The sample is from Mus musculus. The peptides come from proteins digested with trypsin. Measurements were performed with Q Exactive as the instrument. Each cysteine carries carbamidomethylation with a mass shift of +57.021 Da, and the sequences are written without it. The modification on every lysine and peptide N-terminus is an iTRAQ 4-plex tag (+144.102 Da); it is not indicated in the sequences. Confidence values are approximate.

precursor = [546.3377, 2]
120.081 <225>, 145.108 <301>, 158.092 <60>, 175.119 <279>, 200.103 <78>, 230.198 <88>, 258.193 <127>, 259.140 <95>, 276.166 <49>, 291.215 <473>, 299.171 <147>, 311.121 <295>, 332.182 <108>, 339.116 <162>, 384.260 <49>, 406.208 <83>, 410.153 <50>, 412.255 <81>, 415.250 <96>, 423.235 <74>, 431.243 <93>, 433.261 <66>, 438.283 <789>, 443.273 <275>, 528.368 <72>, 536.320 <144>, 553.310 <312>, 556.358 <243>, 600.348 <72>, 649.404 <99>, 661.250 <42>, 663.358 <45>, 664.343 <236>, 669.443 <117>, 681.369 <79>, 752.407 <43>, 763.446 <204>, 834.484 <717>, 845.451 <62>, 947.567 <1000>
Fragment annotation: 175.119 y1 +R, 276.166 y2 +T, 423.235 y3 +F, 536.320 y4 +L, 649.404 y5 +I, 763.446 y6 +N, 834.484 y7 +A, 258.193 b1 +L, 443.273 b3 +AN, 556.358 b4 +I, 669.443 b5 +L, 158.092 y1-17, 259.140 y2-17, 406.208 y3-17, 230.198 a1, 299.171 int(ANI), 412.255 int(ANIL), 120.081 imm F, 145.108 whole tag
Best hit: LANILFTR
Probability: 0.70
Lower-ranked matches: LANLLFTR (0.30)
These differ only by I and L, which have the same mass.